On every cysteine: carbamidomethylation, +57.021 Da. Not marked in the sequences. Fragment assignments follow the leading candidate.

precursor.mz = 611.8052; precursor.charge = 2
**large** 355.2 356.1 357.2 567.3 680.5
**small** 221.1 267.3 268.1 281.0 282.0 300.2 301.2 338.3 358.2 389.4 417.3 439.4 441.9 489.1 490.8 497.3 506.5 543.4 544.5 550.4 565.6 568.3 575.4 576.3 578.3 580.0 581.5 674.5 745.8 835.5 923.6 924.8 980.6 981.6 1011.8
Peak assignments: 680.5: y5 | 923.6: y7 | 490.8: y8²⁺ | 980.6: y8 | 543.4: b5 | 441.9: y8-H3PO4²⁺ | 981.6: y8 M+1 | 300.2: b3 | 581.5: y4 | 506.5: y9-H3PO4²⁺ | 1011.8: y9-H3PO4
Shortlist: {"LEGWGVPK(ac)S(ph)K": 0.85, "LEGWGVPKS(ph)K(ac)": 0.10}
Too few site-determining ions to place the modification firmly.
Modifications: acetylation on K8 and phosphorylation on S9 | Elemental formula: C53H84N13O18P | Bonds covered: 4 of 9 | Order not fixed by the main ion series: L1-E2, W4-G5, P7-K10

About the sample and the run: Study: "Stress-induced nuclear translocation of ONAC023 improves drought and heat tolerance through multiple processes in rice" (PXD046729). The sample under study is from Oryza sativa. Sample conditions: strain: Zhonghua 11 (japonica); material: seedlings; extract: anti-FLAG immunoprecipitation, in-gel trypsin digest. The instrument in this experiment was LTQ Orbitrap Velos. Fragment masses are of low resolution, good to about 0.5 m/z.